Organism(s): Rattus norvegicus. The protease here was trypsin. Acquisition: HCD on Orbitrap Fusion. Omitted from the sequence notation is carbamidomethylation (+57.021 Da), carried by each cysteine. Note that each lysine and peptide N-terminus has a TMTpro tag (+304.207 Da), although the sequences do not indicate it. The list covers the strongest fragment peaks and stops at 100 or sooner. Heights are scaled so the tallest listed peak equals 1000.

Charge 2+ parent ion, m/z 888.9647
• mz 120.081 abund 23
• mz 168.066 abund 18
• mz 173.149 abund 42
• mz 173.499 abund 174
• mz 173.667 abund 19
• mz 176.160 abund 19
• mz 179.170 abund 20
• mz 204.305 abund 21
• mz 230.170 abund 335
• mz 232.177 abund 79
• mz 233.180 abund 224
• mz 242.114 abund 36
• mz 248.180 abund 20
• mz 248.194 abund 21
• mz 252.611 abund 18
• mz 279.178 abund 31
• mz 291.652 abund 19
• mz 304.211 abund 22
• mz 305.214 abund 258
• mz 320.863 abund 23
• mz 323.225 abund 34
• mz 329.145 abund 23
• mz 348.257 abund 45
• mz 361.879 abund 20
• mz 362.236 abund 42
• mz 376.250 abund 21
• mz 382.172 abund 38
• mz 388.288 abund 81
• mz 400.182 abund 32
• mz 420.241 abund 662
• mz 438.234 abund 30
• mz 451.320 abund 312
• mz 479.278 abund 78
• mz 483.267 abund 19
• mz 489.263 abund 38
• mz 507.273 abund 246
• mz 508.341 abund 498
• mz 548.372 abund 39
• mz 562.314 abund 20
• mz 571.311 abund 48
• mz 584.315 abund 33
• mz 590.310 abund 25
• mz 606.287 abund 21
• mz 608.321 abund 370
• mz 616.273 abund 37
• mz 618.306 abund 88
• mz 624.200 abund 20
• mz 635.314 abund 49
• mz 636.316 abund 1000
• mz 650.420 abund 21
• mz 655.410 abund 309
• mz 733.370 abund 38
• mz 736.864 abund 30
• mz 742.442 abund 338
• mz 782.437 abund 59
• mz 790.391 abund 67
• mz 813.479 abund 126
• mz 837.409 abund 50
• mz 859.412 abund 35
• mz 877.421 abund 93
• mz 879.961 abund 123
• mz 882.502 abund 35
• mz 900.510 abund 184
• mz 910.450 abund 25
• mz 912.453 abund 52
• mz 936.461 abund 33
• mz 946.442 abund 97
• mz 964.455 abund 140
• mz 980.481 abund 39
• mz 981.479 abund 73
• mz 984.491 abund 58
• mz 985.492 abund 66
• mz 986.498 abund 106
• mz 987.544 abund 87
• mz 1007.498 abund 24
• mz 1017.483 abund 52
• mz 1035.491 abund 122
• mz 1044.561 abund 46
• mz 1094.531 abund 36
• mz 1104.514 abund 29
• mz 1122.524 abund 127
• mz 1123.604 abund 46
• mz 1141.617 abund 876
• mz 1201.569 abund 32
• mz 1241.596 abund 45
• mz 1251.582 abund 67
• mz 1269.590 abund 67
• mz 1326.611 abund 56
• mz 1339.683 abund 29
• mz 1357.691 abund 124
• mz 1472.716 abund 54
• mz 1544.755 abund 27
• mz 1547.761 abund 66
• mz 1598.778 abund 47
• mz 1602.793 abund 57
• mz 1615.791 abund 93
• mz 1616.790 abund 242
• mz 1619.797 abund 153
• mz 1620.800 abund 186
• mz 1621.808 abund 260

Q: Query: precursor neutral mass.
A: Take the m/z, subtract 1.00728, multiply what remains by 2, and you get 1775.915 Da.

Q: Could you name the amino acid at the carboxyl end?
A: K, lysine.

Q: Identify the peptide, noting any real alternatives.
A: DSEPGSSASFGK
Est. probability: 99%

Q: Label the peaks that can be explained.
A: 120.081: imm(F), 242.114: int PGS, 305.214: intact tag, 329.145: int PGSS, 400.182: int PGSSA, 420.241: b1, 451.320: y1, 479.278: a2, 489.263: b2-H2O, 507.273: b2, 508.341: y2, 571.311: y9(2+), 608.321: a3, 618.306: b3-H2O, 636.316: b3, 655.410: y3, 733.370: b4, 742.442: y4, 790.391: b5, 813.479: y5, 859.412: b6-H2O, 877.421: b6, 879.961: precursor-H2O(2+), 882.502: y6-H2O, 900.510: y6, 936.461: a7, 946.442: b7-H2O, 964.455: b7, 987.544: y7, 1007.498: a8, 1017.483: b8-H2O, 1035.491: b8, 1044.561: y8, 1094.531: a9, 1104.514: b9-H2O, 1122.524: b9, 1123.604: y9-H2O, 1141.617: y9, 1241.596: a10, 1251.582: b10-H2O, 1269.590: b10, 1326.611: b11, 1339.683: y11-H2O, 1357.691: y11

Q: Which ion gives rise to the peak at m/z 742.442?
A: The annotation at m/z 742.442 is y4, which stands for the last 4 residues (SFGK), charge 1+.

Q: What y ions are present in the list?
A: y1, y2, y3, y4, y5, y6, y7, y8, y9 and y11.

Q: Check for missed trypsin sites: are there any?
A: No, none.